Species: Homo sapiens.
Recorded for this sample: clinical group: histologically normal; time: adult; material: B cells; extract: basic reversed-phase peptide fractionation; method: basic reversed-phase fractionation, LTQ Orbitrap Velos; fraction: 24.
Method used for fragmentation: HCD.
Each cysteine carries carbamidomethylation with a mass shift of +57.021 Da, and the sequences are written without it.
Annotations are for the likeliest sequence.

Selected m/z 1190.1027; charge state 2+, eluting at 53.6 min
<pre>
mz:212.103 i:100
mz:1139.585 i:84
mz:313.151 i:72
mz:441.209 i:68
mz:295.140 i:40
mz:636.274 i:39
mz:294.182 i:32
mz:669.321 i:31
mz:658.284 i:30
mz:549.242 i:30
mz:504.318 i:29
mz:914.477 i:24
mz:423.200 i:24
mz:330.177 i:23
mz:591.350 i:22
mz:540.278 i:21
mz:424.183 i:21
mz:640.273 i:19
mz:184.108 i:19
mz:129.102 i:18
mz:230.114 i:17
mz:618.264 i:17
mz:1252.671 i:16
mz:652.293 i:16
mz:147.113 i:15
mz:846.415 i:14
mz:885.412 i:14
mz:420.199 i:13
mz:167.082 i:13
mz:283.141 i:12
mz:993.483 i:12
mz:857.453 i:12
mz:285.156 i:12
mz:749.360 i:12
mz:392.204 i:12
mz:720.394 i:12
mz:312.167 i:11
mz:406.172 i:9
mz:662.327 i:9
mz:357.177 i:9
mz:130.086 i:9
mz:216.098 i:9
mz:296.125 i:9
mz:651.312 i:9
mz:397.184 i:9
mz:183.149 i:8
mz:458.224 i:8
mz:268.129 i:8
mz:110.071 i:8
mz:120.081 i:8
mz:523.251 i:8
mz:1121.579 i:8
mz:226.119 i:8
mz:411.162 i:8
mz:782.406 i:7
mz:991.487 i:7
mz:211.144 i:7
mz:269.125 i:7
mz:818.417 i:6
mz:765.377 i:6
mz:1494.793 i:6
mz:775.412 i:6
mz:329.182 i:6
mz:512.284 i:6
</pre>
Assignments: 110.071 imm. H, 120.081 imm. F, 129.102 y1-H2O, 130.086 y1-NH3, 147.113 y1, 283.141 internal APN, 294.182 y2, 295.140 internal PNT-H2O, 313.151 internal PNT, 329.182 internal TQV, 357.177 internal QVE, 411.162 internal GHES, 420.199 internal PQGH, 441.209 internal PNTQ, 458.224 internal TQVE, 504.318 y4, 540.278 internal PNTQV, 549.242 internal PQGHE, 591.350 y5, 636.274 internal PQGHES, 640.273 b6-H2O, 658.284 b6, 669.321 internal PNTQVE, 720.394 y6, 857.453 y7, 885.412 b8, 914.477 y8, 1121.579 y10-H2O, 1139.585 y10, 1252.671 y11, 1494.793 y13
Interpretation: (-17.03)-QYAPNTQVEILPQGHESPIFK
Match probability: 99%
Other contenders: none close
Mods: cyclisation to pyroglutamate on the N-terminus | Molecular formula: C109H163N27O33 | Calculated monoisotopic mass: 2378.1907 Da | From protein: Macrophage-capping protein (CAPG, P40121) | Neutral mass: 2378.191 Da | Order not fixed by the main ion series: Q1-T6, Q7-V8, E9-I10, P12-Q13, P18-I19